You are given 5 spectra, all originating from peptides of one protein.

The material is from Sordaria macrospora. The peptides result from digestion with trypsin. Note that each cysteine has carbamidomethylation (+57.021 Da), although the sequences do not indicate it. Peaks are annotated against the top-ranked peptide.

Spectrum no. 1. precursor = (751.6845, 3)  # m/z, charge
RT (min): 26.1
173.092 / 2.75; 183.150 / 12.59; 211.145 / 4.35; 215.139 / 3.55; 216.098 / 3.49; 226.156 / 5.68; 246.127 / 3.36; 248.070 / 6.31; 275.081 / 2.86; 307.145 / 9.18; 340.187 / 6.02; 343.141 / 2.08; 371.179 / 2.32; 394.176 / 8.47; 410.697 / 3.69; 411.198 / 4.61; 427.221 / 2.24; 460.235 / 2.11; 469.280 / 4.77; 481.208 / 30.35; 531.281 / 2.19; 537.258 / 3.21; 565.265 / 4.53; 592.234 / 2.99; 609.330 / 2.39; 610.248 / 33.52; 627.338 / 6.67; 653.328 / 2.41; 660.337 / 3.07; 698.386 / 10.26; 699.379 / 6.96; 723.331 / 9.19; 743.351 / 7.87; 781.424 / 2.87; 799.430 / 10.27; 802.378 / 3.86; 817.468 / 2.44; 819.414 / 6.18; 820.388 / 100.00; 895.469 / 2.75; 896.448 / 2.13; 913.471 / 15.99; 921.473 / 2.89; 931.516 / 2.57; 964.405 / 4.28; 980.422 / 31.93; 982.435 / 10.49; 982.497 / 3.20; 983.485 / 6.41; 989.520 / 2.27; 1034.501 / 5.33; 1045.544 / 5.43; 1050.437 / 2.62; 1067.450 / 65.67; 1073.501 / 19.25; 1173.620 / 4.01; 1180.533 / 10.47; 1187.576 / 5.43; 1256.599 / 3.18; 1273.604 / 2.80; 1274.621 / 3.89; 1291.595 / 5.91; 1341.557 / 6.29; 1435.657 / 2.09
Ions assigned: 307.15 y2 +CK, 394.18 y3 +S, 481.21 y4 +S, 610.25 y5 +E, 723.33 y6 +I, 820.39 y7 +P, 410.70 y7^2, 980.42 y8 +C, 1067.45 y9 +S, 1180.53 y10 +L, 226.16 b2 +KP, 469.28 b5 +TAA, 627.34 b7 +GT, 698.39 b8 +A, 799.43 b9 +T, 913.47 b10 +N, 1073.50 b11 +C, 537.26 b11^2, 1273.60 b13 +LS, 592.23 y5-H2O, 802.38 y7-H2O, 1050.44 y9-NH3, 609.33 b7-H2O, 781.42 b9-H2O, 895.47 b10-H2O, 896.45 b10-NH3, 1256.60 b13-NH3, 173.09 TA internal, 183.15 PI-CO internal, 211.15 PI internal, 216.10 TN internal, 248.07 SC internal, 275.08 NC internal, 340.19 PIE internal, 427.22 PIES internal
Interpretation: KPTAAGTATNCLSCPIESSCK
P(correct): 0.99

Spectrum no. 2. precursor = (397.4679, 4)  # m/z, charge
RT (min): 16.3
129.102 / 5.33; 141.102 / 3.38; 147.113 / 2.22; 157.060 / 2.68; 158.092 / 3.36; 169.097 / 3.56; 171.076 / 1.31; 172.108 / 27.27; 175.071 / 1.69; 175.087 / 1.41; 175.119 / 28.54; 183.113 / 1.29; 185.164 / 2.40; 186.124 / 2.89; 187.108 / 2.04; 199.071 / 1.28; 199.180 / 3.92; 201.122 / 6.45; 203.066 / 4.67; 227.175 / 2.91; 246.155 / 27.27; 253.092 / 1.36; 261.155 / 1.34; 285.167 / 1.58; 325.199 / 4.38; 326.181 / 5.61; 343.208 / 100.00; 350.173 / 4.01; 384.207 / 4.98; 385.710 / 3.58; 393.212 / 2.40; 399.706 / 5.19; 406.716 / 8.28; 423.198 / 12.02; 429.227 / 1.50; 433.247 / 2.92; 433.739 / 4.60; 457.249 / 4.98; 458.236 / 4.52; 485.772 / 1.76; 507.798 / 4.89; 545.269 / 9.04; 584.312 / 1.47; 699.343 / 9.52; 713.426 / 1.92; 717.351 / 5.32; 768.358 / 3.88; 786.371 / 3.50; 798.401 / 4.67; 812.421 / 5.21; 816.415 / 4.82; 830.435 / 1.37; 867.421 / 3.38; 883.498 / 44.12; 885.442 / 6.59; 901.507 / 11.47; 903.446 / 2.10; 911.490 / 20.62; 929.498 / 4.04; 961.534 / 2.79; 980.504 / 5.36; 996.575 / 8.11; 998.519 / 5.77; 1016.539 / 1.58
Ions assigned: 175.12 y1 +R, 246.16 y2 +A, 343.21 y3 +P, 172.11 y3^2, 458.24 y4 +D, 545.27 y5 +S, 717.35 b6, 816.42 b7 +V, 929.50 b8 +L, 158.09 y1-NH3, 325.20 y3-H2O, 326.18 y3-NH3, 199.07 b2-H2O, 584.31 b5-H2O, 699.34 b6-H2O, 350.17 b6-H2O^2, 798.40 b7-H2O, 399.71 b7-H2O^2, 911.49 b8-H2O, 901.51 a8, 393.21 parent-NH3^4, 141.10 PA-CO internal, 169.10 PA internal, 175.07 SD-CO internal, 183.11 LS-H2O internal, 199.18 LL-CO internal, 201.12 LS internal, 203.07 SD internal, 227.18 LL internal
Interpretation: ESTRKDVLLSDPAR
P(correct): 0.99

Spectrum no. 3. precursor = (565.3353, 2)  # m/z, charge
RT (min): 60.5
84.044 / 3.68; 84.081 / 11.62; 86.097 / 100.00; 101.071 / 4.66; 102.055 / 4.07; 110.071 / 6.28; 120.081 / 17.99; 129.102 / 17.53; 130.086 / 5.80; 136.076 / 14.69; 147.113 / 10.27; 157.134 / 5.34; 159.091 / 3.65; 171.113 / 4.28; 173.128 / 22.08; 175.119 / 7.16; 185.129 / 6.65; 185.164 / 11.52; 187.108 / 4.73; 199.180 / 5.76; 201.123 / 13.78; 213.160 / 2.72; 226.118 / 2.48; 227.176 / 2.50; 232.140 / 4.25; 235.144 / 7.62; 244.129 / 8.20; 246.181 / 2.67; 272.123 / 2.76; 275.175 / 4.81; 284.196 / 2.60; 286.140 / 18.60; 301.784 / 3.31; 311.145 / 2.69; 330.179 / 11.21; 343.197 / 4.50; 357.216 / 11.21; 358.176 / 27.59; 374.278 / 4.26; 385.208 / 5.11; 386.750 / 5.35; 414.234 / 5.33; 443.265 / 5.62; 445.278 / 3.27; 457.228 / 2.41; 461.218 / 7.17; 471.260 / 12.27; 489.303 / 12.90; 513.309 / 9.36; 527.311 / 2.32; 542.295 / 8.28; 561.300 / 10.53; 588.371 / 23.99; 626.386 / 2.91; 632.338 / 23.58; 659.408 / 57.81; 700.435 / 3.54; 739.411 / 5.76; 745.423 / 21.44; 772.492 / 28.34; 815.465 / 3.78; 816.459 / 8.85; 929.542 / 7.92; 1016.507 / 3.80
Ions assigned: 147.11 y1 +K, 246.18 y2 +V, 374.28 y3 +K, 489.30 y4 +D, 588.37 y5 +V, 659.41 y6 +A, 772.49 y7 +L, 386.75 y7^2, 358.18 b3 +[Gln->pyro-Glu]-QFV, 471.26 b4 +L, 542.30 b5 +A, 129.10 y1-H2O, 130.09 y1-NH3, 84.04 a1, 330.18 a3, 443.27 a4, 157.13 LA-CO internal, 171.11 AV internal, 185.13 LA internal, 185.16 VL-CO internal, 213.16 VL internal, 244.13 DK internal, 284.20 VLA internal, 286.14 AVD internal, 343.20 VDK internal, 414.23 AVDK internal, 84.08 immonium K-NH3, 86.10 immonium L/I, 101.07 immonium Q, 120.08 immonium F
Interpretation: [Gln->pyro-Glu]-QFVLAVDKVK
P(correct): 0.99

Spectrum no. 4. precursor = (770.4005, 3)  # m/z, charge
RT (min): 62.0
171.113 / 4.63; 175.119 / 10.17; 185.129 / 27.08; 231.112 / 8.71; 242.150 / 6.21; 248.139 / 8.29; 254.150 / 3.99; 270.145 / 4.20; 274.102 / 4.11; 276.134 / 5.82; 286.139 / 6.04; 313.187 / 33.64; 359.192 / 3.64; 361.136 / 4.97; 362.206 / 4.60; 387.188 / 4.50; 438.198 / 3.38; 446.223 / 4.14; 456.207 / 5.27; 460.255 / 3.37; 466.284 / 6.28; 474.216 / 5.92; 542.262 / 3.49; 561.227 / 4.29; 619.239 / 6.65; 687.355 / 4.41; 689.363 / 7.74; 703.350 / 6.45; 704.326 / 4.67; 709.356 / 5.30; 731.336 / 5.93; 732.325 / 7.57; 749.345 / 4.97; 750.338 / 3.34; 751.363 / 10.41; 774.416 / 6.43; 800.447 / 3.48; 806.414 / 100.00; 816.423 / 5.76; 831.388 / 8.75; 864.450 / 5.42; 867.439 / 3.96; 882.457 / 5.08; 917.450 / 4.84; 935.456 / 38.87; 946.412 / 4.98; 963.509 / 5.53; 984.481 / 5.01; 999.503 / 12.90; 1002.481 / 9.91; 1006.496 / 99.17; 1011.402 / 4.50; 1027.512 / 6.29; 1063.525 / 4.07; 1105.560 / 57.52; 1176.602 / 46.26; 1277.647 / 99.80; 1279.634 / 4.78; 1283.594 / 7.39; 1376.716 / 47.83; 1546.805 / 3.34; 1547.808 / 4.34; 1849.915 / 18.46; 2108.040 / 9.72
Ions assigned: 175.12 y1 +R, 709.36 y5, 806.41 y6 +P, 935.46 y7 +E, 1006.50 y8 +A, 1105.56 y9 +V, 1176.60 y10 +A, 1277.65 y11 +T, 1376.72 y12 +V, 1849.92 y17, 185.13 b2 +AI, 313.19 b3 +Q, 460.26 b4 +F, 917.45 y7-H2O, 2108.04 y19-NH3, 171.11 GI internal, 242.15 IQ internal, 248.14 QF-CO internal, 274.10 TDG internal, 276.13 QF internal, 286.14 DGI internal, 361.14 STDG internal, 387.19 TDGI internal
Interpretation: AIQFSTDGIVTAVAEPNEYKR
P(correct): 0.99

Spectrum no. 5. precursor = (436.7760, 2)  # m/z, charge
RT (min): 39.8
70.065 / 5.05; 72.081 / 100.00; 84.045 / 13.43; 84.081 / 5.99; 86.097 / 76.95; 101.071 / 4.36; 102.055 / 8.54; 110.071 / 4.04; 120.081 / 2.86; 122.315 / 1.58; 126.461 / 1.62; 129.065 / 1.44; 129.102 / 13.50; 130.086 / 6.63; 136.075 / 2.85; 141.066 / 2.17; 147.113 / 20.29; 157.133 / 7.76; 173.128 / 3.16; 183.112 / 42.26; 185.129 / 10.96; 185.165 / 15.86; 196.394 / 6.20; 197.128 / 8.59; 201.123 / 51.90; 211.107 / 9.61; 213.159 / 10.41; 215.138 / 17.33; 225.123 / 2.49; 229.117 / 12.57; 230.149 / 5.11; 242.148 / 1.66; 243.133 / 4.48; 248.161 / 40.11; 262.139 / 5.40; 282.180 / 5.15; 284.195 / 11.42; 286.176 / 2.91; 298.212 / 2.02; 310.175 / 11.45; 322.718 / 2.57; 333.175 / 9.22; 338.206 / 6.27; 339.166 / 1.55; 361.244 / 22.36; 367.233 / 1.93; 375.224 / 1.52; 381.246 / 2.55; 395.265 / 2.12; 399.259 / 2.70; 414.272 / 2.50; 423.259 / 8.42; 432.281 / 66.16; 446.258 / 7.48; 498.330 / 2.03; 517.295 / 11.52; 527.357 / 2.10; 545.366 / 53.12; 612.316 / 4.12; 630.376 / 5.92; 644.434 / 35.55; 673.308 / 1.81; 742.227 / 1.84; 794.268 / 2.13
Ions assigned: 147.11 y1 +K, 248.16 y2 +T, 361.24 y3 +L, 432.28 y4 +A, 545.37 y5 +L, 644.43 y6 +V, 322.72 y6^2, 229.12 b2 +EV, 129.10 y1-H2O, 130.09 y1-NH3, 230.15 y2-H2O, 414.27 y4-H2O, 527.36 y5-H2O, 211.11 b2-H2O, 310.18 b3-H2O, 423.26 b4-H2O, 102.06 a1, 201.12 a2, 157.13 LA-CO internal, 185.13 LA internal, 185.17 VL-CO internal, 197.13 LT-H2O internal, 213.16 VL internal, 215.14 LT internal, 284.20 VLA internal, 286.18 ALT internal, 298.21 LAL internal, 399.26 LALT internal, 72.08 immonium V, 84.05 immonium E-H2O, 84.08 immonium K-NH3, 86.10 immonium L/I
Interpretation: EVVLALTK
P(correct): 0.99

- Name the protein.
  Streptomycin biosynthesis protein StrI (SMACR_04219, A0A8S8ZR15).

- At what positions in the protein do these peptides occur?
  AIQFSTDGIVTAVAEPNEYKR (26-46), EVVLALTK (109-116), KPTAAGTATNCLSCPIESSCK (265-285), ESTRKDVLLSDPAR (387-400), QFVLAVDKVK (471-480).

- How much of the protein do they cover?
  74 of 540 amino acid residues (14%).